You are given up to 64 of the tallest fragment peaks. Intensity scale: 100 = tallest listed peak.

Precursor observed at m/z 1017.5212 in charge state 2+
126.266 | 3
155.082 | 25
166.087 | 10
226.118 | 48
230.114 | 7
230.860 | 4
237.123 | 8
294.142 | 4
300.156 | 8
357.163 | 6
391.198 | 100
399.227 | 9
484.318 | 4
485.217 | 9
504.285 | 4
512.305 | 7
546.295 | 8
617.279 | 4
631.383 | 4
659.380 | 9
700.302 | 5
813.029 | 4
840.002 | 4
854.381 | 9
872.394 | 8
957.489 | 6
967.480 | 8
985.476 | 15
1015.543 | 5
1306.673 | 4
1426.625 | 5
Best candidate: VLDALFPC(cam)VQGGTTAIPGAF - 90%
Molecular formula: C93H144N22O27S | Bond coverage: 9 of 19 | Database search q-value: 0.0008 | Residues the ladder does not order: V1-A4, P7-V9, Q10-A15
Fragment ions:
126.266 | 3 = unknown
155.082 | 25 = int PG
166.087 | 10 = y1
226.118 | 48 = int PGA
230.114 | 7 = unknown
230.860 | 4 = unknown
237.123 | 8 = y2
294.142 | 4 = y3
300.156 | 8 = int LDA
357.163 | 6 = int PC(cam)V
391.198 | 100 = y4
399.227 | 9 = b4
484.318 | 4 = a5
485.217 | 9 = int PC(cam)VQ
504.285 | 4 = y5
512.305 | 7 = b5
546.295 | 8 = unknown
617.279 | 4 = unknown
631.383 | 4 = a6
659.380 | 9 = b6
700.302 | 5 = unknown
813.029 | 4 = unknown
840.002 | 4 = unknown
854.381 | 9 = unknown
872.394 | 8 = unknown
957.489 | 6 = unknown
967.480 | 8 = unknown
985.476 | 15 = unknown
1015.543 | 5 = b9
1306.673 | 4 = unknown
1426.625 | 5 = unknown

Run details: Recorded for this sample: organism: Turritopsis sp; material: early stolon; treatment: mechanical injury. Digested with trypsin. How were the spectra acquired? On LTQ Orbitrap, using HCD.